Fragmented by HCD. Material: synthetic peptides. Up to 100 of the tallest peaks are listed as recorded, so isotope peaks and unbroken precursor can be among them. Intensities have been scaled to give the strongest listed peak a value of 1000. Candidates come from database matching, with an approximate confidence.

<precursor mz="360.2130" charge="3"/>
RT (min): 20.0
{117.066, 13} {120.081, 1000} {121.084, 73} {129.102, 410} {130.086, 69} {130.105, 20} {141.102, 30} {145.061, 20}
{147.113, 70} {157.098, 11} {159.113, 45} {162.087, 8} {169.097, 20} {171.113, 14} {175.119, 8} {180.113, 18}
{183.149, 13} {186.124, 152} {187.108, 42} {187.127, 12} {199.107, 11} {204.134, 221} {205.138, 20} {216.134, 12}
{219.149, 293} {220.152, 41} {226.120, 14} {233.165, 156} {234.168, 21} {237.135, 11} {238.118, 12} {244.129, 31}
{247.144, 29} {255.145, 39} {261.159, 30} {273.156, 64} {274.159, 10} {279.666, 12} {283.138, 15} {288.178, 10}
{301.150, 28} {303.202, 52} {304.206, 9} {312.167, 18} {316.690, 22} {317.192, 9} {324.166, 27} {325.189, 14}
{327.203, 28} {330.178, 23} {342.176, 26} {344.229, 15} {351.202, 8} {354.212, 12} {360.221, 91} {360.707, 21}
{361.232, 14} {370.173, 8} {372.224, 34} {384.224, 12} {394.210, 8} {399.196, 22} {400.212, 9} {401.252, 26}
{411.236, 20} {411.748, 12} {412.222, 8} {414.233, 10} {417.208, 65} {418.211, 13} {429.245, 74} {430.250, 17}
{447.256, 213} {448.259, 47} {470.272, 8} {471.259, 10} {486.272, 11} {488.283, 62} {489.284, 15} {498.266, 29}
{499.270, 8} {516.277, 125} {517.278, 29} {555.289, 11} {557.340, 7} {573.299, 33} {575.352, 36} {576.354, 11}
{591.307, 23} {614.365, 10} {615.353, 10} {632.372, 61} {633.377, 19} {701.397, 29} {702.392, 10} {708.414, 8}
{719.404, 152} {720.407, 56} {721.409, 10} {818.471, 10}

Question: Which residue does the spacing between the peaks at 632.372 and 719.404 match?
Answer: The spacing comes out at 87.032. That corresponds to serine (S), residue mass 87.032.

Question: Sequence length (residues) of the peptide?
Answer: 11 amino acid residues.

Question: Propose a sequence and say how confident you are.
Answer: IFVSGKSGVGK (high, 99%)

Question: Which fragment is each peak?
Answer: [(117.066, "int(SG-CO)"), (120.081, "imm F"), (121.084, "imm F isotope"), (129.102, "y1-H2O"), (130.086, "y1-NH3"), (130.105, "y1-H2O isotope"), (145.061, "int(SG)"), (147.113, "y1"), (157.098, "int(GV)"), (186.124, "y2-H2O"), (187.108, "y2-NH3"), (187.127, "y2-H2O isotope"), (204.134, "y2"), (205.138, "y2 isotope"), (216.134, "int(KS)"), (219.149, "int(FV-CO)"), (220.152, "int(FV-CO) isotope"), (226.120, "int(VSG-H2O)"), (233.165, "a2"), (234.168, "a2 isotope"), (244.129, "int(VSG)"), (247.144, "int(FV)"), (255.145, "int(SGK-H2O)"), (261.159, "b2"), (273.156, "int(SGK)"), (274.159, "int(SGK) isotope"), (279.666, "y6-NH3 2+"), (288.178, "y6 2+"), (301.150, "int(SGVG)"), (303.202, "y3"), (304.206, "y3 isotope"), (316.690, "b6 2+"), (317.192, "b6 2+ isotope"), (330.178, "int(GKSG)"), (351.202, "b7-H2O 2+"), (354.212, "precursor-H2O 3+"), (372.224, "int(VSGK)"), (429.245, "b4-H2O"), (430.250, "b4-H2O isotope"), (447.256, "b4"), (448.259, "b4 isotope"), (486.272, "b5-H2O"), (557.340, "y6-H2O"), (575.352, "y6"), (576.354, "y6 isotope"), (614.365, "b6-H2O"), (615.353, "b6-NH3"), (632.372, "b6"), (633.377, "b6 isotope"), (701.397, "b7-H2O"), (719.404, "b7"), (720.407, "b7 isotope"), (721.409, "b7 2nd isotope"), (818.471, "y9")]